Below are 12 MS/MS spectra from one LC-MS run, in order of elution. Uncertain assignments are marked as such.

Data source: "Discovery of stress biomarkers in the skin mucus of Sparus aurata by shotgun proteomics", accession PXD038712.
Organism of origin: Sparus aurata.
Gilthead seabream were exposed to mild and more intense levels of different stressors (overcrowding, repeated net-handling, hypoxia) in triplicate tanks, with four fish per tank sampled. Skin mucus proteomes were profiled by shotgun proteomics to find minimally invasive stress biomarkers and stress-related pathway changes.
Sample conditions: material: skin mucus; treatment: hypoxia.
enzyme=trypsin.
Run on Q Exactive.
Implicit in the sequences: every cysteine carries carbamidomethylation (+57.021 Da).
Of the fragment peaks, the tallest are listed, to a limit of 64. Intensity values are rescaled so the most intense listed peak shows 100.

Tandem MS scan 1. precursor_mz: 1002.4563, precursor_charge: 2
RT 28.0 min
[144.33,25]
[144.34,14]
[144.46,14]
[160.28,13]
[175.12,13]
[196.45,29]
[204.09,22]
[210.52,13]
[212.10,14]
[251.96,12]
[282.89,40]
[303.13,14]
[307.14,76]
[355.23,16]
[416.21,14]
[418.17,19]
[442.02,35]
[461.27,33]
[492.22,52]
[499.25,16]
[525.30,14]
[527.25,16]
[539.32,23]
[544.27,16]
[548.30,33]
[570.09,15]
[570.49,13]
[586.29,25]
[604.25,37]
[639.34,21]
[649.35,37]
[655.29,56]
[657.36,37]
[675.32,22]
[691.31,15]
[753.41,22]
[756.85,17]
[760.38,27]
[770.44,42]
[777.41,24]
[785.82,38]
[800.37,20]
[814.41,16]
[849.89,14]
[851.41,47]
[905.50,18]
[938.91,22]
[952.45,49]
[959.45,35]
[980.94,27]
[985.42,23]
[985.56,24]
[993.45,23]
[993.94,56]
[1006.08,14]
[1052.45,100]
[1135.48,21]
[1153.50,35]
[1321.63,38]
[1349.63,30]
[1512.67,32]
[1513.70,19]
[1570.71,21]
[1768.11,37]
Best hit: SCEARPVHDTPVYGQCK, 0.99
Modifications: only the fixed ones; Order not fixed by the main ion series: S1-E3, A4-R5, P6-V7, H8-D9, P11-V12, G14-Q15, C16-K17
Peak annotations: 307.14: y2, 418.17: y3-NH3, 492.22: y4, 604.25: b5, 655.29: y5, 675.32: b12++, 756.85: b13++, 800.37: b7, 814.41: y14++, 851.41: y7, 952.45: y8, 993.45: p-H2O++, 993.94: p-NH3++, 1052.45: b9, 1135.48: b10-H2O, 1153.50: b10, 1321.63: a12, 1349.63: b12, 1512.67: b13

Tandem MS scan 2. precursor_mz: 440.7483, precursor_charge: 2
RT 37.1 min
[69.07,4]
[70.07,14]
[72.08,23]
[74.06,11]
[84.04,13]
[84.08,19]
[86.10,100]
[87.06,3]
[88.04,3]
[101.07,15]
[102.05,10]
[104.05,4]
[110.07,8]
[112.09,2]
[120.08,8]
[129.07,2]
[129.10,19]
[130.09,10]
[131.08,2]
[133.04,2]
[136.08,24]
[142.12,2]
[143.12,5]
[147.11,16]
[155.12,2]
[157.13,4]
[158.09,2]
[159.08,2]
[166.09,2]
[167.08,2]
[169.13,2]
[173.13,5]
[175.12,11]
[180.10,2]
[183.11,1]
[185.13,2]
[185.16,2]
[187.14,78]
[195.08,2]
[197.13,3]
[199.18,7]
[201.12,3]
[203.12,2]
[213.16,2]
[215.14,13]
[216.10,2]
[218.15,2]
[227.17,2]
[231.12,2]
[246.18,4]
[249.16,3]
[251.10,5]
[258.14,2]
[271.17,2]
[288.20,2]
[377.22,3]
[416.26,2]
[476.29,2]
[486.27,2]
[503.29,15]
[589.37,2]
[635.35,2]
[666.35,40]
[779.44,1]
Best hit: TLYSQIR, 0.99
Modifications: none; Order not fixed by the main ion series: none
Peak annotations: 74.06: a1, 84.04: Q-NH3 immonium, 86.10: L/I immonium, 101.07: Q immonium, 112.09: R-NH3 immonium, 136.08: Y immonium, 158.09: y1-NH3, 175.12: y1, 187.14: a2, 197.13: b2-H2O, 215.14: b2, 216.10: SQ internal, 251.10: YS internal, 271.17: y2-NH3, 288.20: y2, 416.26: y3, 486.27: y4-NH3, 503.29: y4, 666.35: y5, 779.44: y6

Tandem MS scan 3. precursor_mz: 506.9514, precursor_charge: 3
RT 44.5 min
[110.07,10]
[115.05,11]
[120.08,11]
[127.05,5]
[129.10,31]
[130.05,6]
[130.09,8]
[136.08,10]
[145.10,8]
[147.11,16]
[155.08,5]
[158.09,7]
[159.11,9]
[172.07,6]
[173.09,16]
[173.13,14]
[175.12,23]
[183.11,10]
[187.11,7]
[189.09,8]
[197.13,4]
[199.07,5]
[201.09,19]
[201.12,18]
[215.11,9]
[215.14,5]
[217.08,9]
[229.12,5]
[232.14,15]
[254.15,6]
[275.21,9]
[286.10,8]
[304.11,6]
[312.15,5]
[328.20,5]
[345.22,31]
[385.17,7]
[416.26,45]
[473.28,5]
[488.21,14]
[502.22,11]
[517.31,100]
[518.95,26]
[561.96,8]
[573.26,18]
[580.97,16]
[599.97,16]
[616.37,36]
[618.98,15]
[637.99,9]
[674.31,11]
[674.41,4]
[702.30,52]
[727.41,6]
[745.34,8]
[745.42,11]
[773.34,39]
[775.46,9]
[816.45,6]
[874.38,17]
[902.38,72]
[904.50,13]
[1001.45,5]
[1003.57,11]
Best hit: ISESVVETAQSIKK, 0.90
Modifications: none; Order not fixed by the main ion series: I1-S2, E3-V5, A9-I12
Peak annotations: 129.10: y1-H2O, 130.09: y1-NH3, 147.11: y1, 173.13: a2, 183.11: b2-H2O, 201.12: b2, 275.21: y2, 312.15: b3-H2O, 674.41: y6, 775.46: y7, 904.50: y8, 1003.57: y9
Likely also present: SREEAEAEVTALGR/3 at m/z 506.59, with 175.12: y1, 232.14: y2, 345.22: y3, 416.26: y4, 502.22: b4, 517.31: y5, 573.26: b5, 616.37: y6, 702.30: b6, 745.42: y7, 773.34: b7, 816.45: y8, 902.38: b8, 1001.45: b9

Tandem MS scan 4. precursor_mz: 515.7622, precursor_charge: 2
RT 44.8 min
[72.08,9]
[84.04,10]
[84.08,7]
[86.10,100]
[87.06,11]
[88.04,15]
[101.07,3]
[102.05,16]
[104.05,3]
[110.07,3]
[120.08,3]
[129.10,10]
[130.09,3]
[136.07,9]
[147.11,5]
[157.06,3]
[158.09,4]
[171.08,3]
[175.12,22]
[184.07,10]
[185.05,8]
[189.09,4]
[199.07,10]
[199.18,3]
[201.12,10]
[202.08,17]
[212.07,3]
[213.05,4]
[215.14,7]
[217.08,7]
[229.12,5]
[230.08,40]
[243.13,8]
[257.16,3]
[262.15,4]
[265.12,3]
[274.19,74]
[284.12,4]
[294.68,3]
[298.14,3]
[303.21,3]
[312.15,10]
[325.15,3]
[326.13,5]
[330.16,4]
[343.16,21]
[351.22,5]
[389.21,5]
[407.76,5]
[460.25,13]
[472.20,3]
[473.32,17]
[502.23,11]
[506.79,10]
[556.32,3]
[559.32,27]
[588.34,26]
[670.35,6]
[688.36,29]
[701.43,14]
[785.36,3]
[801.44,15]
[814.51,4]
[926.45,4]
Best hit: NDLEVADVR, 0.99
Modifications: none; Order not fixed by the main ion series: N1-D2
Peak annotations: 72.08: V immonium, 84.04: E-H2O immonium, 86.10: L/I immonium, 87.06: a1, 88.04: D immonium, 102.05: E immonium, 158.09: y1-NH3, 175.12: y1, 201.12: DL-CO internal, 202.08: a2, 212.07: b2-H2O, 213.05: b2-NH3, 215.14: LE-CO internal, 229.12: DL internal, 230.08: b2, 243.13: LE internal, 257.16: y2-NH3, 274.19: y2, 325.15: b3-H2O, 326.13: b3-NH3, 343.16: b3, 389.21: y3, 460.25: y4, 472.20: b4, 559.32: y5, 670.35: y6-H2O, 688.36: y6, 801.44: y7
Likely also present: ESILDGLKR/2 at m/z 515.80, with 217.08: b2, 303.21: y2, 330.16: b3, 473.32: y4, 588.34: y5, 701.43: y6, 814.51: y7

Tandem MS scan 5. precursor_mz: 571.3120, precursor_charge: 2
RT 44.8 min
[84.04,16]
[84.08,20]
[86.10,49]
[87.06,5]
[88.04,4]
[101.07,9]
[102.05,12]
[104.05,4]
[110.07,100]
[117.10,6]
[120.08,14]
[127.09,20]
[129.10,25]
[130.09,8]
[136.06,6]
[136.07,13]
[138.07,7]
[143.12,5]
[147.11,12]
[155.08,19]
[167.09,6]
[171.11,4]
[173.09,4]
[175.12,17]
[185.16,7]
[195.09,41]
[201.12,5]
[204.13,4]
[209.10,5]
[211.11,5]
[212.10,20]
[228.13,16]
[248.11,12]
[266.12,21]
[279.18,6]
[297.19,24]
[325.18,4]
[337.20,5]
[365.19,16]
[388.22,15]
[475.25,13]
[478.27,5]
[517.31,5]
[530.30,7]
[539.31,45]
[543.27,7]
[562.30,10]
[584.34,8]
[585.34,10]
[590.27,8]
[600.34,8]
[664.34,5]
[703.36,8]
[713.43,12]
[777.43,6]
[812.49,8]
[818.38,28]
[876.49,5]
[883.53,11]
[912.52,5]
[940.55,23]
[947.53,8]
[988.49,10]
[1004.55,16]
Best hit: HGAVIM[+15.9949]TGIAR, 0.99
Modifications: oxidation on M6; Order not fixed by the main ion series: T7-A10
Peak annotations: 86.10: L/I immonium, 104.05: M immonium, 110.07: H immonium, 167.09: a2, 175.12: y1, 195.09: b2, 228.13: GAV internal, 248.11: b3-H2O, 266.12: b3, 337.20: a4, 365.19: b4, 475.25: b10-H2O++, 478.27: b5, 517.31: y5, 539.31: p-CH4SO++, 562.30: p-H2O++, 600.34: y6-CH4SO, 664.34: y6, 713.43: y7-CH4SO, 777.43: y7, 812.49: y8-CH4SO, 876.49: y8, 883.53: y9-CH4SO, 940.55: y10-CH4SO, 947.53: y9, 1004.55: y10

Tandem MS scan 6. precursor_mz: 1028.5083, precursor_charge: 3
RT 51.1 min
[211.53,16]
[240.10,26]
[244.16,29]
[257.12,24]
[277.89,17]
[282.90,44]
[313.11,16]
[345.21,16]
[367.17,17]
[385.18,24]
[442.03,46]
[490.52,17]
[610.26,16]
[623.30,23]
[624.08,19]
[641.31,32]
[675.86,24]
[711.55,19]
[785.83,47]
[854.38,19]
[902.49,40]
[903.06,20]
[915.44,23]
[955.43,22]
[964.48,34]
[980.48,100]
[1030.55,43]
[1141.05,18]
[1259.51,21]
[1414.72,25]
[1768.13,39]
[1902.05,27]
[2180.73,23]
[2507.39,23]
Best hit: ELSETVQQQQQQQNQQQQGGSAALTTPK, 0.60
Peak annotations: 244.16: y2, 345.21: y3, 385.18: QQQ internal, 641.31: b6-H2O, 902.49: y10, 915.44: b8, 1030.55: y11, 1414.72: y14

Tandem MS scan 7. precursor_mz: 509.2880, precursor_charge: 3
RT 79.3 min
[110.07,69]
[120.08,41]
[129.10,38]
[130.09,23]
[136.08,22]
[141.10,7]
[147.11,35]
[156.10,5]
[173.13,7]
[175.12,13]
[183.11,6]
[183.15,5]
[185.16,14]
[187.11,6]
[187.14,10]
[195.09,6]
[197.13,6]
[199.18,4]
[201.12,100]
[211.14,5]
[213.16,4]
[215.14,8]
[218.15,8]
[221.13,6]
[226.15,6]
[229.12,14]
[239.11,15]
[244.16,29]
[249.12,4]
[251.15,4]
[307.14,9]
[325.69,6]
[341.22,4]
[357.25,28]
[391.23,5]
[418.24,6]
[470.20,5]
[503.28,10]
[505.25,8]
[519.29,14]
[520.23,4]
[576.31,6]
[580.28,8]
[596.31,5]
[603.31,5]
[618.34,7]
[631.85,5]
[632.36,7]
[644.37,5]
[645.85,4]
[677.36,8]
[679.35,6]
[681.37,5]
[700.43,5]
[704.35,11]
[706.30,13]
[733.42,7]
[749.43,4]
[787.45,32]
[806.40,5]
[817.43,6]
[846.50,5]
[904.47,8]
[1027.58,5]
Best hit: HTFLEQLRPSVAK, 0.90
Modifications: none; Order not fixed by the main ion series: H1-T2, F3-L4, E5-V11
Peak annotations: 110.07: H immonium, 120.08: F immonium, 129.10: y1-H2O, 130.09: y1-NH3, 147.11: y1, 187.11: SV internal, 201.12: y2-NH3, 218.15: y2, 221.13: TF-CO internal, 239.11: b2, 249.12: TF internal, 503.28: p-H2O+++, 596.31: b10-H2O++, 644.37: y11++, 645.85: b11-H2O++, 681.37: b12-H2O++, 1027.58: y9

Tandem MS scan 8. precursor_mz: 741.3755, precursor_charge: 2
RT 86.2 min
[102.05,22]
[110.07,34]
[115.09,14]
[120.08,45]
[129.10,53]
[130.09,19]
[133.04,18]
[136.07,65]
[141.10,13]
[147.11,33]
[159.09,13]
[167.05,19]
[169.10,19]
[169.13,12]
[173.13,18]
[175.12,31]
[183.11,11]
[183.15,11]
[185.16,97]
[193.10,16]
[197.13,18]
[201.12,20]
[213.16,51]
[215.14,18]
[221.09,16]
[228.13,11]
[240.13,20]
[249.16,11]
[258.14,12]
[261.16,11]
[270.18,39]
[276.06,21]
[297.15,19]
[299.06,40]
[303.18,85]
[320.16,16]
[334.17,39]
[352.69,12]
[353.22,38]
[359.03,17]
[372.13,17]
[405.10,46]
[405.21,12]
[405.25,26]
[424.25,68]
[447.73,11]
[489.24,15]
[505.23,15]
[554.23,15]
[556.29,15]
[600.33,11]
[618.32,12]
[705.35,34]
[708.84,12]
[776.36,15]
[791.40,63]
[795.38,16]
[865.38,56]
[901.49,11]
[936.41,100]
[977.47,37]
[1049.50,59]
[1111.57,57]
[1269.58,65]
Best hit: LVGYLACSLSDQR, 0.99
Modifications: only the fixed ones; Order not fixed by the main ion series: L1-V2, S10-D11
Peak annotations: 133.04: C(cam) immonium, 136.07: Y immonium, 175.12: y1, 185.16: a2, 213.16: b2, 270.18: b3, 303.18: y2, 320.16: VGY internal, 334.17: GYL internal, 405.21: GYLA internal, 505.23: y4, 618.32: y5, 705.35: y6, 865.38: y7, 936.41: y8, 1049.50: y9, 1269.58: y11

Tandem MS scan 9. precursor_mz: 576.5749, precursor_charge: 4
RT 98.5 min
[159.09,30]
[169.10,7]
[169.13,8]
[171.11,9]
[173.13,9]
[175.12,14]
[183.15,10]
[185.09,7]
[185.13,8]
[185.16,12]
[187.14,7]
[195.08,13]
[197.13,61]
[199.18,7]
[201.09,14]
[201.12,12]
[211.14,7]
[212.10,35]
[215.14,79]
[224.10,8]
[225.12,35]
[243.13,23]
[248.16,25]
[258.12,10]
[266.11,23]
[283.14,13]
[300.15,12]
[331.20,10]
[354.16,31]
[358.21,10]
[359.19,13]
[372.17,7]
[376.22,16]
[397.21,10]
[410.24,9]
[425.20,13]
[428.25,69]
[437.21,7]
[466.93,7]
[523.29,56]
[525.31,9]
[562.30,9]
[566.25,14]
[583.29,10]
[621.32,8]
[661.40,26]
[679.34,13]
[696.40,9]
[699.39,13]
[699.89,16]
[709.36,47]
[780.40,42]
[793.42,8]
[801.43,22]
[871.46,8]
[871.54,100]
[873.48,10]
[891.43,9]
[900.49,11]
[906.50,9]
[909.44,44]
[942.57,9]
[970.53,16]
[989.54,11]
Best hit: VKLEGHELPPTLPDHLVPPSK, 0.90
Modifications: none; Order not fixed by the main ion series: V1-E7, P9-L12, P13-V17, P19-K21
Peak annotations: 211.14: b2-NH3, 331.20: y3, 397.21: b7++, 410.24: y4-H2O, 428.25: y4, 699.39: y13++, 699.89: y13++ M+1, 793.42: b7, 906.50: b8, 989.54: y9

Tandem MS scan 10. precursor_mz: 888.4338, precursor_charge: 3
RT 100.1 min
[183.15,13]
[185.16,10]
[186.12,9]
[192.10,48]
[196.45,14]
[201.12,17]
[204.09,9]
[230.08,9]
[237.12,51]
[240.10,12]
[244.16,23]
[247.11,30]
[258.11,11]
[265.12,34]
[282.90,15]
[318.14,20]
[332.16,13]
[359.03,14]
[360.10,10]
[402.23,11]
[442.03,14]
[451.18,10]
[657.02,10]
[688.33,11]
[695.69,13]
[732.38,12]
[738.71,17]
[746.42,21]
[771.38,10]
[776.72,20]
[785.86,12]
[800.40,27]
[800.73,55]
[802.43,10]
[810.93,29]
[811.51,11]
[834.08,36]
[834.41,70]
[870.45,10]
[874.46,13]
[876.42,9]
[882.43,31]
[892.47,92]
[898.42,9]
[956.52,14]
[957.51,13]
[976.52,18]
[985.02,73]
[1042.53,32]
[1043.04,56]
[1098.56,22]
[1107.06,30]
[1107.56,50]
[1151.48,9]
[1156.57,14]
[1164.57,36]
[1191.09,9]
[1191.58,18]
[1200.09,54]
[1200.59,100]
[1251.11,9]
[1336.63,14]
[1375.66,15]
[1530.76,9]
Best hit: YTADEDGKYEFEQTSATVLALRR, 0.90
Modifications: none; Order not fixed by the main ion series: F11-R23
Peak annotations: 186.12: GK internal, 201.12: TV internal, 237.12: a2, 240.10: EQ-H2O internal, 247.11: b2-H2O, 258.11: EQ internal, 265.12: b2, 318.14: b3-H2O, 360.10: DED internal, 451.18: b4, 746.42: y13++, 776.72: y20+++, 800.40: y21+++, 800.73: y21+++ M+1, 802.43: y14-NH3++, 810.93: y14++, 811.51: y7-NH3, 834.08: y22+++, 834.41: y22+++ M+1, 882.43: p-H2O+++, 892.47: y15++, 956.52: y16++, 976.52: y17-NH3++, 985.02: y17++, 1042.53: y18++, 1043.04: y18++ M+1, 1107.06: y19++, 1107.56: y19++ M+1, 1164.57: y20++, 1191.09: y21-H2O++, 1191.58: y21-NH3++, 1200.09: y21++, 1200.59: y21++ M+1

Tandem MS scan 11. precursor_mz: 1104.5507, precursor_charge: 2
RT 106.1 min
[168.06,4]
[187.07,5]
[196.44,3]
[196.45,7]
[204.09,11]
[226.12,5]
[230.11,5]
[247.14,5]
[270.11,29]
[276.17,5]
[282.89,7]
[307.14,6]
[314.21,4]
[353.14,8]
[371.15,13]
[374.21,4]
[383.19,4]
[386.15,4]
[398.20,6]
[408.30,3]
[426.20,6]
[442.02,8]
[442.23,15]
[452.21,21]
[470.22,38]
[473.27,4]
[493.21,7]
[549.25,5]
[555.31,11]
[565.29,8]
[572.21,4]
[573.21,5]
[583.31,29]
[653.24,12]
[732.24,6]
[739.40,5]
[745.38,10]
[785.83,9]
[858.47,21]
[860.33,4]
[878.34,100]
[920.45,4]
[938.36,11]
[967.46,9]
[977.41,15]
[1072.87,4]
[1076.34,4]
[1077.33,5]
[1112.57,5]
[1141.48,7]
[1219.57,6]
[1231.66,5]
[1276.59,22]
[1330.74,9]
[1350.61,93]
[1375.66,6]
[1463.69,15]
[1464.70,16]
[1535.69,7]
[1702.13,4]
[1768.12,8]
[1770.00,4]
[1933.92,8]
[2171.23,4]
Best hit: FKPGDTVIPLYVPQCGECK, 0.90
Modifications: only the fixed ones; Order not fixed by the main ion series: F1-K2, P3-V7, P9-Y11, P13-Q14, G16-E17, C18-K19
Peak annotations: 187.07: GE internal, 226.12: PQ internal, 270.11: PGD internal, 276.17: b2, 307.14: y2, 314.21: TVI internal, 371.15: PGDT internal, 374.21: PLY internal, 386.15: PQC internal, 398.20: KPGD internal, 470.22: PGDTV internal, 473.27: PLYV internal, 493.21: y4, 572.21: PQCGE internal, 583.31: PGDTVI internal, 653.24: y5, 732.24: PQCGEC internal, 745.38: b7, 858.47: b8, 878.34: y7, 977.41: y8, 1231.66: b11, 1330.74: b12, 1350.61: y11, 1463.69: y12, 1464.70: y12 M+1

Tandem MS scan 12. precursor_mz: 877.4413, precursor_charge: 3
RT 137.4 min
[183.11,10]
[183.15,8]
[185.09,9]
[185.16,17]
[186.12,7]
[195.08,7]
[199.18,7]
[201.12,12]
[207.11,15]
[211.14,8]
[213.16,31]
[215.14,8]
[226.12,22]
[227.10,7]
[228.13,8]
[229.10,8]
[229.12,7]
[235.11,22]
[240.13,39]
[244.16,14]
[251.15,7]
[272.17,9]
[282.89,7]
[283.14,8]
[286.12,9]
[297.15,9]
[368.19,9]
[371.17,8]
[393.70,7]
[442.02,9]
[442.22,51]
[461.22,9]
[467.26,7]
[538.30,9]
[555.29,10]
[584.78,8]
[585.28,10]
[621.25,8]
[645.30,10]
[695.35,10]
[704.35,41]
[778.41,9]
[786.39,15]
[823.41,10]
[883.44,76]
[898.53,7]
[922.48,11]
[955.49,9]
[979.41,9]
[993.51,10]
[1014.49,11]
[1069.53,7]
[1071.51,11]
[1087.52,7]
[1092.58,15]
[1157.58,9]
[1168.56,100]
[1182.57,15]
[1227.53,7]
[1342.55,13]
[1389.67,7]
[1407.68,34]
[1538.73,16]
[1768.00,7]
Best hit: GLPGAAAPMVAGVPAAMPGMPPMSQAPR, 0.90
Modifications: none; Order not fixed by the main ion series: G1-A6, P8-G12, P14-M17, P22-A26, P27-R28
Peak annotations: 226.12: PGA internal, 228.13: VAG internal, 240.13: AAP internal, 272.17: y2, 286.12: MPG internal, 297.15: QAP internal, 368.19: PGAAA internal, 371.17: AAPM internal, 393.70: y7++, 442.22: y8++, 467.26: b6, 538.30: b7, 555.29: PMVAGV internal, 584.78: y11++, 585.28: y11++ M+1, 786.39: y7, 883.44: y8, 993.51: b12, 1014.49: y9, 1071.51: y10, 1092.58: b13, 1168.56: y11, 1538.73: y15